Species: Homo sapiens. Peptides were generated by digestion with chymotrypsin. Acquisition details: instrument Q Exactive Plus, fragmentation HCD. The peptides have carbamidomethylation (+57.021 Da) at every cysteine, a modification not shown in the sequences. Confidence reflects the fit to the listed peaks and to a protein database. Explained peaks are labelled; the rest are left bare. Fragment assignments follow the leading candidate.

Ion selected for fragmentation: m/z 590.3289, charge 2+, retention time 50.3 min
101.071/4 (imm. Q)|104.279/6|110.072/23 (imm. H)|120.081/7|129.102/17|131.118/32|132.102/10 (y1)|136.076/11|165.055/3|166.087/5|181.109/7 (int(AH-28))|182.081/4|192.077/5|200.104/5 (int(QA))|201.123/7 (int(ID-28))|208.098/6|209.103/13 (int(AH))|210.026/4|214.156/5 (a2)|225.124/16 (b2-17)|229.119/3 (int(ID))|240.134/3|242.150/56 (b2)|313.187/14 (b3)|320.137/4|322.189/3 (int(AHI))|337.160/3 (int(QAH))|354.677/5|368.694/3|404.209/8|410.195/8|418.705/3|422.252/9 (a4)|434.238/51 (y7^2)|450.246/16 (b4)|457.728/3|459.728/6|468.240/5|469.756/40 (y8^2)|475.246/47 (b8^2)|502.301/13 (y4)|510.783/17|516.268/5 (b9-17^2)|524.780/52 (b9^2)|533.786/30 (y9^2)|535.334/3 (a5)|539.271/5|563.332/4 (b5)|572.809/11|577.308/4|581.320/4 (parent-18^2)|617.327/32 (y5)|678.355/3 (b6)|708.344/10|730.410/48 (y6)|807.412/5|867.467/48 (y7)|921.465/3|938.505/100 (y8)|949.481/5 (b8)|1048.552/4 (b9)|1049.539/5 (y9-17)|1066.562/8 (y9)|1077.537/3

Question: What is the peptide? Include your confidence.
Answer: {"IQAHIDRDVL": "confident"}

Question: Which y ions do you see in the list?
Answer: y1, y4, y5, y6, y7, y8 and y9.